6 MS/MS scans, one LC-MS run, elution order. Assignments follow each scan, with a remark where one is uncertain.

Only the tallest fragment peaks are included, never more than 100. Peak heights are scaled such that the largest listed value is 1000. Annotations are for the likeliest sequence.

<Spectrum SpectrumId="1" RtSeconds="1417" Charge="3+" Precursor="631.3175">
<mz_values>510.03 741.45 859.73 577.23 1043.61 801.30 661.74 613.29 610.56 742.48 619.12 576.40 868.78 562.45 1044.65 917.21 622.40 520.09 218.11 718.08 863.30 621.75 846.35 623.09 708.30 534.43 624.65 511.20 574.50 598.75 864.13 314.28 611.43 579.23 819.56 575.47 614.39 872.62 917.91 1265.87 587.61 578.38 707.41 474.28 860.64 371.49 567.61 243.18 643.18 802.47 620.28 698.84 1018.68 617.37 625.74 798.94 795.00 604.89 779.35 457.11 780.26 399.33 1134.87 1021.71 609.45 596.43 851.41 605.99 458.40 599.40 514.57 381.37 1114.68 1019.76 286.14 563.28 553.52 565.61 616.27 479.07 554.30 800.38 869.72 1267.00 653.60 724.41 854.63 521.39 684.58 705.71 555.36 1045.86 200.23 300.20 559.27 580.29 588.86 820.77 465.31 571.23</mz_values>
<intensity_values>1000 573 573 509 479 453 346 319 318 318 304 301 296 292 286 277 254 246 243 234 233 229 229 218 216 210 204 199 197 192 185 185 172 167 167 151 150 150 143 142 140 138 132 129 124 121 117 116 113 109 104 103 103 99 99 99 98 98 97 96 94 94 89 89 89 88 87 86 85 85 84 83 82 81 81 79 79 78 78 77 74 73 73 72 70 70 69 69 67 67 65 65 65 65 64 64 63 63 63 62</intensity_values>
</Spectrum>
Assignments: 286.14 y2-H2O or y5++, 314.28 b6++, 399.33 b8++, 474.28 y4, 520.09 b11++, 571.23 y5, 576.40 b12++, 577.23 y12++, 661.74 b14++, 724.41 y7-NH3, 741.45 y7, 742.48 y7 isotope, 779.35 b8-H2O, 795.00 b17++, 854.63 y8, 859.73 b18++, 868.78 y18++
Peptide matches:
#1 RGARGEP(ox)GPSGLP(ox)GPP(ox)GER, medium, 65%
#2 another sequence or form, very low, 35%
Precursor neutral mass: 1890.931 Da

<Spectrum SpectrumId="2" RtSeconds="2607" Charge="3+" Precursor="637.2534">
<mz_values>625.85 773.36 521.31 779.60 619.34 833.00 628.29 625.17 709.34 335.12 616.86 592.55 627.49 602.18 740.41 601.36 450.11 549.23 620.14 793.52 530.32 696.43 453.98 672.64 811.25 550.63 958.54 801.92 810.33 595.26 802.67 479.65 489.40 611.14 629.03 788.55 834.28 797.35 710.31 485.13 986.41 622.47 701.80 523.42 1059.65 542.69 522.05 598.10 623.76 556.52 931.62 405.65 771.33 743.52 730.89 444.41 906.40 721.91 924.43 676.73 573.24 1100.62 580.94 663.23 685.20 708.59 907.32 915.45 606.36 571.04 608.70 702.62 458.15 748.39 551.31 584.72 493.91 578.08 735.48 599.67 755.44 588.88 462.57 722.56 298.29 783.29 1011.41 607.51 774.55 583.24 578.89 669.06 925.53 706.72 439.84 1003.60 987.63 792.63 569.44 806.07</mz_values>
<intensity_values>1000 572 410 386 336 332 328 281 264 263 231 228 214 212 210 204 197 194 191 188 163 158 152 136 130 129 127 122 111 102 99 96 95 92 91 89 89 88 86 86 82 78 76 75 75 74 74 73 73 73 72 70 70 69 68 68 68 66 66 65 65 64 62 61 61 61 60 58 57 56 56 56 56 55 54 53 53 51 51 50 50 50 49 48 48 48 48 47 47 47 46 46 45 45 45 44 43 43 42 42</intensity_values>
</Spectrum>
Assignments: 335.12 y2, 450.11 y3, 549.23 y4, 550.63 b8++, 601.36 b9++, 709.34 y5, 710.31 y5 isotope, 755.44 b5, 788.55 b12++, 801.92 y12++, 810.33 y6, 915.45 b6, 924.43 y7, 925.53 y7 isotope, 986.41 b7
Peptide matches:
#1 C(cam)FDK(cam)FC(cam)ANTC(cam)VDC(cam)R, very low, 35%
#2 (cam)-C(cam)FDKFC(cam)ANTC(cam)VDC(cam)R, very low, 20%
#3 C(cam)FD(cam)KFC(cam)ANTC(cam)VDC(cam)R, very low, 15%
#4 another sequence or form, very low, 30%
The doubt is over which residue is modified.
Precursor neutral mass: 1908.738 Da

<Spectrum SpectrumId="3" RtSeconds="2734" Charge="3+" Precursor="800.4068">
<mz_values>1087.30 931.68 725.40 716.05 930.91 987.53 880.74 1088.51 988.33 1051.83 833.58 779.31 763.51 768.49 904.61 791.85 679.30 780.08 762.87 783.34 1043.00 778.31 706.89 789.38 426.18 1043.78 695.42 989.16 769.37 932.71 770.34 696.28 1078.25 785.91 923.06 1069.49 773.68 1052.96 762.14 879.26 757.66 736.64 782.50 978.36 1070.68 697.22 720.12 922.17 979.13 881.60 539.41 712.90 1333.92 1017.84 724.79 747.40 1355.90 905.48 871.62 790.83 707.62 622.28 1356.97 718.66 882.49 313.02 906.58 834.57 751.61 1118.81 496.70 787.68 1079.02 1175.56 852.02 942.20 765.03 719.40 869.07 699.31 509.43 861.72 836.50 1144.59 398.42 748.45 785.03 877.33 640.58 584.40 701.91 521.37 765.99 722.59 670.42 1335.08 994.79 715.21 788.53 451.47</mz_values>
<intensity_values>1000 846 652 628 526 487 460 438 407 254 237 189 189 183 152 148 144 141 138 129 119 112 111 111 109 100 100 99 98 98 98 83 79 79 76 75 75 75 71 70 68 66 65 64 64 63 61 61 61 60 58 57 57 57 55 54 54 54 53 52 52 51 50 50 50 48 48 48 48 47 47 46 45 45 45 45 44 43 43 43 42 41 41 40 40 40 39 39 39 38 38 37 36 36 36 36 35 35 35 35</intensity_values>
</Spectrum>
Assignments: 426.18 b4, 521.37 b5-H2O, 539.41 b5, 679.30 b7-H2O, 695.42 b13-H2O++ or y18-H2O+++, 719.40 y6, 725.40 y19+++, 762.87 y20+++, 852.02 y14++, 880.74 y15++, 930.91 y16++, 987.53 y17++, 1051.83 y18++, 1087.30 y19++
Peptide matches:
#1 ILAQITGTEHLTESE(cam)NDNTKK, low, 50%
#2 ILAQITGTEHLTESENDNTK(cam)K, very low, 10%
#3 ILAQITGTEHLTESEND(cam)NTKK, very low, 5%
#4 another sequence or form, very low, 35%
The doubt is over which residue is modified.
Precursor neutral mass: 2398.199 Da

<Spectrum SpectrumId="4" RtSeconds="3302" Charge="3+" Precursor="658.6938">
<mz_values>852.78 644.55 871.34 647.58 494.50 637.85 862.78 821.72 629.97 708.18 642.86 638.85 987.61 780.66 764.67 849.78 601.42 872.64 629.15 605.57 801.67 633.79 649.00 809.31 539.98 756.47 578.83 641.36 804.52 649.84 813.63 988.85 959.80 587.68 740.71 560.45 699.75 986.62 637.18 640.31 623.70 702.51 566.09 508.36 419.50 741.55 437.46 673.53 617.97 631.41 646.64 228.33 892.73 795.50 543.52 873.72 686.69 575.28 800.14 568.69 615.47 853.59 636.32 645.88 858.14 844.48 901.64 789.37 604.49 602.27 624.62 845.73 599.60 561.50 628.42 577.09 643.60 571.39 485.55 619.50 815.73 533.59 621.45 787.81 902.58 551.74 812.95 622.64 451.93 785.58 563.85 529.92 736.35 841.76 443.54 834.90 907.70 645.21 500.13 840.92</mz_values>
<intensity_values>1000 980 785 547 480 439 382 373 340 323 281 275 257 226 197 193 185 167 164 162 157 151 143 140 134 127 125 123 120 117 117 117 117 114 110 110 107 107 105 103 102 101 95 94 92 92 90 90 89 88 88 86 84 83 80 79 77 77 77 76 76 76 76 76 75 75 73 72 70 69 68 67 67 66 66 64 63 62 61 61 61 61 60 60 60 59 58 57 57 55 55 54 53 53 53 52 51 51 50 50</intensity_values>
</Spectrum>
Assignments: 508.36 b8++, 560.45 y5, 571.39 b4, 587.68 b10++, 673.53 y6, 702.51 y13++, 708.18 b12++, 764.67 b13++, 795.50 y14++, 801.67 y7, 821.72 b14++, 852.78 y15++, 871.34 b15++, 872.64 y8, 873.72 y8 isotope, 959.80 y9
Peptide matches:
#1 LRN(deam)WHHGLSAQILNVKS, low, 50%
#2 LR(cit)NWHHGLSAQILNVKS, low, 40%
The doubt is over which residue is modified.
Precursor neutral mass: 1973.060 Da

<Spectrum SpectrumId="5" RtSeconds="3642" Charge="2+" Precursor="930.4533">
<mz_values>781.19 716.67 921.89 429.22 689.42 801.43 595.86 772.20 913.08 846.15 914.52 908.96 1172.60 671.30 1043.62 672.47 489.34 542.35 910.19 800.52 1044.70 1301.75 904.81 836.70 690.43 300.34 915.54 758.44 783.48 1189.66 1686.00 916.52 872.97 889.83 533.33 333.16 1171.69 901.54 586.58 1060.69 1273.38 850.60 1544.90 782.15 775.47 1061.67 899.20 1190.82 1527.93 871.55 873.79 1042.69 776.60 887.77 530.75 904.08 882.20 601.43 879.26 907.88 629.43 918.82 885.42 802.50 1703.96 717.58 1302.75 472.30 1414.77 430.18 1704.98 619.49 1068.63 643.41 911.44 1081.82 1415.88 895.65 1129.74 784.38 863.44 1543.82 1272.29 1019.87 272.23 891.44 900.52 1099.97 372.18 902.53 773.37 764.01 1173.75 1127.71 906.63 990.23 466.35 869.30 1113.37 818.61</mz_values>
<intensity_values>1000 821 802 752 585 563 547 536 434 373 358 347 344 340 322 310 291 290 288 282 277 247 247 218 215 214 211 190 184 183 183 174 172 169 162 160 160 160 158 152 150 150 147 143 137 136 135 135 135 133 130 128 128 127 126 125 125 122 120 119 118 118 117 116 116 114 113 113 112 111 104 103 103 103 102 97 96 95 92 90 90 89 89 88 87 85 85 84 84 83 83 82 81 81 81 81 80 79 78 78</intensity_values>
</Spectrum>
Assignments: 272.23 a2, 300.34 b2, 333.16 y3, 429.22 b3, 430.18 b3 isotope, 466.35 y8++, 472.30 y4-NH3, 489.34 y4, 542.35 b4, 643.41 a5, 671.30 b5, 689.42 y6, 690.43 y6 isotope, 716.67 y12++, 781.19 y13++, 801.43 y7-NH3, 802.50 y7-NH3 isotope, 818.61 y7, 914.52 y8-NH3, 915.54 y8-NH3 isotope, 921.89 precursor-H2O++, 1060.69 y9, 1171.69 b9 or y10-H2O, 1172.60 y10-NH3, 1173.75 y10-NH3 isotope, 1189.66 y10, 1190.82 y10 isotope, 1414.77 y12-NH3, 1415.88 y12-NH3 isotope, 1543.82 y13-NH3
Peptide matches:
#1 IE(cam)ELEEEIEAERASR, low, 45%
#2 (cam)-IEELEEEIEAERASR, very low, 25%
#3 another sequence or form, very low, 30%
The doubt is over which residue is modified.
Precursor neutral mass: 1858.892 Da

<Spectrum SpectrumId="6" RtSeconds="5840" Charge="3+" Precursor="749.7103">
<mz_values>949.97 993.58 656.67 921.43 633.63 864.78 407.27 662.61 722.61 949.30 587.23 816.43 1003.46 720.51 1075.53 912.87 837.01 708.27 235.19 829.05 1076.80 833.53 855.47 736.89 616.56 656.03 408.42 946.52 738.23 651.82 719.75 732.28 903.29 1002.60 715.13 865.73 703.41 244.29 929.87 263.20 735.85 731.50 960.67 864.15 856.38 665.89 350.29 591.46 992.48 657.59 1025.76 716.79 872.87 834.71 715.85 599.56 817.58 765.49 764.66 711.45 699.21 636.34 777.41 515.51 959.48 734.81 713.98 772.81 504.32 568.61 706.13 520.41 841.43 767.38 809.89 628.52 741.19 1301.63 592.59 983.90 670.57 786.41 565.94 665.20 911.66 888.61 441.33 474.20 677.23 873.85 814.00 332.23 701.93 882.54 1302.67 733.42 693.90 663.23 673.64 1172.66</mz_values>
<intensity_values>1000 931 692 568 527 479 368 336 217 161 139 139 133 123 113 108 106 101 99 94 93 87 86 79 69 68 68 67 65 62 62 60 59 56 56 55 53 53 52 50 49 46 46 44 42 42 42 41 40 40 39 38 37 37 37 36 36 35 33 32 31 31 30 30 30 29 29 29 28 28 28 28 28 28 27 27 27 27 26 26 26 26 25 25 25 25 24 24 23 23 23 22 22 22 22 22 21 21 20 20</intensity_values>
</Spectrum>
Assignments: 244.29 y2, 407.27 y3, 408.42 y3 isotope, 504.32 b4, 520.41 y4, 587.23 y10++ or b11++, 591.46 y5, 720.51 y6, 816.43 b7, 817.58 b7 isotope, 829.05 b15++, 833.53 y7, 834.71 y7 isotope, 855.47 b8-H2O or b16-H2O++, 864.78 b16++, 921.43 b17++, 946.52 y8, 993.58 b18-H2O++, 1075.53 b10, 1301.63 b12, 1302.67 b12 isotope
Peptide matches:
#1 SPW(kyn)EQAIGSDPELLEALYPK, fairly high, 85%
#2 another sequence or form, very low, 15%
PTMs: oxidation to kynurenine on W3 | Matched intensity: 37% | Bonds covered: 10 of 19 | Precursor neutral mass: 2246.109 Da | Order not shown by the fragments: S1-E4, Q5-I7, G8-D10, P11-E12, P19-K20

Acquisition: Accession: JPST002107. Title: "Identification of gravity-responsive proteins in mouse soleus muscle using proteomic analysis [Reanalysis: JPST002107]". Taxonomy: Mus musculus. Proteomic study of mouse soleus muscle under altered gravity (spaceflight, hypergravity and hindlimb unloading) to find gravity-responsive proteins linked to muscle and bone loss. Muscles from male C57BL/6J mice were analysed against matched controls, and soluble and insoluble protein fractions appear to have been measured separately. Sample details: strain: C57BL/6J; material: soleus muscle; treatment: hypergravity. Proteins were digested with trypsin. Instrument: LTQ Orbitrap Elite. Fragment tolerance: 0.5 m/z.